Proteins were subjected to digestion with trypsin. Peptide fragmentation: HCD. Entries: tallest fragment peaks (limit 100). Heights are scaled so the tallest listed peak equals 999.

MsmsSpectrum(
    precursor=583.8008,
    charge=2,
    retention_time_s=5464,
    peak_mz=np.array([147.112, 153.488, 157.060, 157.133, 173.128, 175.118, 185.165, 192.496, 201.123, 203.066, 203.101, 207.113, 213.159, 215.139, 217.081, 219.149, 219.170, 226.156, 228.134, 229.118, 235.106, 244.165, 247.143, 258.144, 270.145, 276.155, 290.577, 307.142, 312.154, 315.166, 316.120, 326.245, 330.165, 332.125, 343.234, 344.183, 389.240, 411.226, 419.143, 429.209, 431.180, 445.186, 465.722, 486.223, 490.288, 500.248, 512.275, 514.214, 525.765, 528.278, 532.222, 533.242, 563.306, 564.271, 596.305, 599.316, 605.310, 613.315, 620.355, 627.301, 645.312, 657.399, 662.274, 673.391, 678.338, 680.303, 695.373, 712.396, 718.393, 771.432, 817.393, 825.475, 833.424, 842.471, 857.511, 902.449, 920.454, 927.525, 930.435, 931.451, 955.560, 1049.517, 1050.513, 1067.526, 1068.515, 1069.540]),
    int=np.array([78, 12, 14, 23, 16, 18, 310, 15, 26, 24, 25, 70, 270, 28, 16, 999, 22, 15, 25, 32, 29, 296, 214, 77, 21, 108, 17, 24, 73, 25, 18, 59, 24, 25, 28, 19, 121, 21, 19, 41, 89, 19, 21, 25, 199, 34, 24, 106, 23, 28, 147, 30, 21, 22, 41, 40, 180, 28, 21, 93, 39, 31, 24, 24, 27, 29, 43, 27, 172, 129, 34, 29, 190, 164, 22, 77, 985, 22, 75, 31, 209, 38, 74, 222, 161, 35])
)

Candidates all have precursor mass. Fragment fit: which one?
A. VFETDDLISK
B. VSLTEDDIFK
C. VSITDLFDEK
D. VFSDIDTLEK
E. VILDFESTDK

Answer: D

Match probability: 99%
Labelled peaks: 147.112 y1, 201.123 int(DI-28), 203.066 int(SD), 207.113 int(FS-28), 215.139 int(TL), 217.081 int(DT), 219.149 a2, 229.118 int(DI), 235.106 int(FS), 247.143 b2, 258.144 y2-18, 276.155 y2, 312.154 int(IDT-18), 330.165 int(IDT), 344.183 int(TLE), 389.240 y3, 490.288 y4, 605.310 y5, 718.393 y6, 833.424 y7, 902.449 y8-18, 920.454 y8, 1049.517 y9-18, 1067.526 y9
Another precursor seems to contribute: VLLANSNLVPK, charge 2, m/z 584.36; its peaks: 213.159 b2, 244.165 y2, 326.245 b3, 343.234 y3, 712.396 b7, 771.432 y7, 825.475 b8, 842.471 y8, 955.560 y9